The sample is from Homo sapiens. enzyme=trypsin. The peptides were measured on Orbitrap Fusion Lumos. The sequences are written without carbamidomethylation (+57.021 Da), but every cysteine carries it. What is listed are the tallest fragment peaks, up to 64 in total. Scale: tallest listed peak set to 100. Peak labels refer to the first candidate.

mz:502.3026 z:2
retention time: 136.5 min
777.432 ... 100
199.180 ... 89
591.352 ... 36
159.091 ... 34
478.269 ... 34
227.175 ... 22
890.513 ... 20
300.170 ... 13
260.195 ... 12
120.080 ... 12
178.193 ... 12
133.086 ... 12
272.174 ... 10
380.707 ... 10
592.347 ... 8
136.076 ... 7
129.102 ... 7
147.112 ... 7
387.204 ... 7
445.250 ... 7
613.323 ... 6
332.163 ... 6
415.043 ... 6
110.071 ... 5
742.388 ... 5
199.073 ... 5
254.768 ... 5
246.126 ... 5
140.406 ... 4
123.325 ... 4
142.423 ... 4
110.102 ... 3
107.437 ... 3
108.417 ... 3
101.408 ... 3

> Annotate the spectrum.
129.102 [y1-H2O], 147.112 [y1], 159.091 [imm. W], 199.180 [a2], 227.175 [b2], 260.195 [y2], 272.174 [internal LW-CO], 300.170 [internal LW], 332.163 [internal LSM], 380.707 [y6-NH3++], 387.204 [internal WLS], 445.250 [internal LSML], 478.269 [y4], 591.352 [y5], 777.432 [y6], 890.513 [y7]

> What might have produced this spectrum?
LLWLSMLK
Chance of being right: 0.99
Not ruled out: nothing close

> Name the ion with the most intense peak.
m/z 777.432: y6, the last 6 residues (WLSMLK), charge 1+.

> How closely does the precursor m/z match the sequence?
Error -2.9 ppm vs. calculated m/z 502.3041.

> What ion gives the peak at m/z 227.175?
m/z 227.175, ion b2, the first 2 residues (LL), charge 1+.